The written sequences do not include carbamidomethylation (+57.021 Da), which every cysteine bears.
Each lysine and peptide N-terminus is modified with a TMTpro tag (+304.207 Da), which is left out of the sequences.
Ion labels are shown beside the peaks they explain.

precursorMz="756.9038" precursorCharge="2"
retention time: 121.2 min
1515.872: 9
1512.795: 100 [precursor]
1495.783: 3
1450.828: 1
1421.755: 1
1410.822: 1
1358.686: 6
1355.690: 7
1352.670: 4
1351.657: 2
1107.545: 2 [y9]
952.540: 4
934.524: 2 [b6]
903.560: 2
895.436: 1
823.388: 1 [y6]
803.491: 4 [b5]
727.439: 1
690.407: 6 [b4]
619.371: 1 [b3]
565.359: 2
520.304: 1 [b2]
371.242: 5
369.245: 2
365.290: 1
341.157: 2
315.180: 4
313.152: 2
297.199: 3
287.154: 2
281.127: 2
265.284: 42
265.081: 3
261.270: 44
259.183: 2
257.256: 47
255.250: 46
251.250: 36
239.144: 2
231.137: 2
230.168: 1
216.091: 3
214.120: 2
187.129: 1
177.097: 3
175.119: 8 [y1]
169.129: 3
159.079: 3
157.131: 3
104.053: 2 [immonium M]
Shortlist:
1. TNVALMCMLR | 90%
Mods: only the fixed ones
Chemical formula: C57[13C]7H114N16[15N]2O17S3
Mass error: -1.1 ppm
Bond coverage: 7 of 9
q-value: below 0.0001
Neutral mass: 1511.793 Da
Stretches of unproven order: C7-L9

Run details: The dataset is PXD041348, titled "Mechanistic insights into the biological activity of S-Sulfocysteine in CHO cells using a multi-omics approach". The sample is from Cricetulus griseus. Sample details: run type: fraction series; strain: CHO-K1 GS; material: cells; extract: tryptic peptides, high pH reversed-phase fraction; fraction: fraction 4. The peptides come from proteins digested with trypsin. Acquired on timsTOF Pro.